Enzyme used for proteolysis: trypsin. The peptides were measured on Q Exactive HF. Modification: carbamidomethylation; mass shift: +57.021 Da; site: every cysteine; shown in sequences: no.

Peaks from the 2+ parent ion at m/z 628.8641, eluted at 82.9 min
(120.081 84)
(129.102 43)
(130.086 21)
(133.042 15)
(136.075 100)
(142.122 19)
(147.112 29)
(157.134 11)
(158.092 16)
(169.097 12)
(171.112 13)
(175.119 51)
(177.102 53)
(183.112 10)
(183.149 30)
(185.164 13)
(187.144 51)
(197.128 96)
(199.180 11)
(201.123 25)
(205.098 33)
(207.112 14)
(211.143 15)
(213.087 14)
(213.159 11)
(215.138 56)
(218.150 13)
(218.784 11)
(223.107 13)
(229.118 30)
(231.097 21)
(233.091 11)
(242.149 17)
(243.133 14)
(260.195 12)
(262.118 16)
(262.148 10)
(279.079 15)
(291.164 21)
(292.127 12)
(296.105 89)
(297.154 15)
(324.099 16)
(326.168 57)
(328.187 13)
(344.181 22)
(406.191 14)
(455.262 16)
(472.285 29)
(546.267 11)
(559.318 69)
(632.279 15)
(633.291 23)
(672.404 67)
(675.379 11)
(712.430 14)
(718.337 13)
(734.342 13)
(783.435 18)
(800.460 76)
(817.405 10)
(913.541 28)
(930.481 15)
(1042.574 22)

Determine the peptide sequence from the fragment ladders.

For precursor m/z 628.8641 and charge 2+: neutral mass 1255.714 Da.

y fragments, read from the C-terminus, starting with one water and one proton (19.018):
y1 175.119: +156.101 = R
y2 262.148: +87.029 = S
y4 472.285: +210.137 = a gap that could be L/I + P
y5 559.318: +87.033 = S
y6 672.404: +113.086 = L/I
y7 800.460: +128.056 = Q
y8 913.541: +113.081 = L/I
y9 1042.574: +129.033 = E
Step from the last y ion to MH+: 214.15 = a gap that could be L/I + T

The b series goes from the N-terminus, and its starting value is a proton (1.007):
b2 215.138: +214.131 = a gap that could be L/I + T
b3 344.181: +129.043 = E

Result: <gap 214.131>ELQLS<gap 210.137>SR, incomplete where a mass is shown. Leu and Ile weigh the same, so both are written L.

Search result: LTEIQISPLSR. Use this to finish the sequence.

- LT: calculated 214.132, observed 214.131
- PL: calculated 210.137, observed 210.137
Whole peptide: calculated 1255.714 Da, measured 1255.714.

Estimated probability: 99%
Explained peaks:
y(1)-NH3+	158.092
y(1)+	175.119
int. IS-H2O	183.112
int. PL-CO	183.149
a(2)+	187.144
b(2)-H2O+	197.128
int. IS	201.123
int. PL	211.143
int. TE-H2O	213.087
b(2)+	215.138
int. TE	231.097
int. IQ	242.149
int. EI	243.133
y(2)+	262.148
b(3)-H2O+	326.168
y(6)-NH3++	328.187
b(3)+	344.181
y(4)-NH3+	455.262
y(4)+	472.285
y(5)+	559.318
y(6)+	672.404
y(7)-NH3+	783.435
y(7)+	800.460
y(8)+	913.541
y(9)+	1042.574